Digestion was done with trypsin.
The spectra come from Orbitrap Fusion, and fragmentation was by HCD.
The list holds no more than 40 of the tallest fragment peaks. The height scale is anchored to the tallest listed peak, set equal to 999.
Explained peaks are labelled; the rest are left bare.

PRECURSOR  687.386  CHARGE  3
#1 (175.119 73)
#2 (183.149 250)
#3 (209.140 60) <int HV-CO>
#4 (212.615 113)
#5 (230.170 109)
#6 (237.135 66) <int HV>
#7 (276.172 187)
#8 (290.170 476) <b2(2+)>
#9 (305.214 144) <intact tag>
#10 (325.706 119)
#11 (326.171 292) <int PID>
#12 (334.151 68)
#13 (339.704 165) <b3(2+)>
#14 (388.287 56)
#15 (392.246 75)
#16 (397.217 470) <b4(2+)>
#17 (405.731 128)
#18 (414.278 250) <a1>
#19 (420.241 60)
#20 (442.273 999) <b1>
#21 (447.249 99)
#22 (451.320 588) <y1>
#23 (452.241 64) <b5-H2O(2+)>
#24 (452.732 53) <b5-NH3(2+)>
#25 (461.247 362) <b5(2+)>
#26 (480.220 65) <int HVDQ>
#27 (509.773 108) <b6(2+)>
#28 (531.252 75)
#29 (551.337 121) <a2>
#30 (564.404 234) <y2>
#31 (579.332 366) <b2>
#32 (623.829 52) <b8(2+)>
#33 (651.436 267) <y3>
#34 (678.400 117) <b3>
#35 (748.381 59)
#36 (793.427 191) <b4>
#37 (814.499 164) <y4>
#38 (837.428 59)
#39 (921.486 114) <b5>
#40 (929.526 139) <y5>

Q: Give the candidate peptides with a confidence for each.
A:
1) [TMTpro]-HHVDQPIDYSLK[TMTpro], probability 99%

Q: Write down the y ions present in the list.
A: y1, y2, y3, y4 and y5.

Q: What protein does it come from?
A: Adenomatous polyposis coli protein (Apc, P70478), residues 1169 to 1180.

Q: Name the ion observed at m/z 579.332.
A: m/z 579.332 is assigned as b2, that is, the first 2 residues (HH), charge 1+.

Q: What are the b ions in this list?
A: b1, b2, b3, b4, b5, b6 and b8.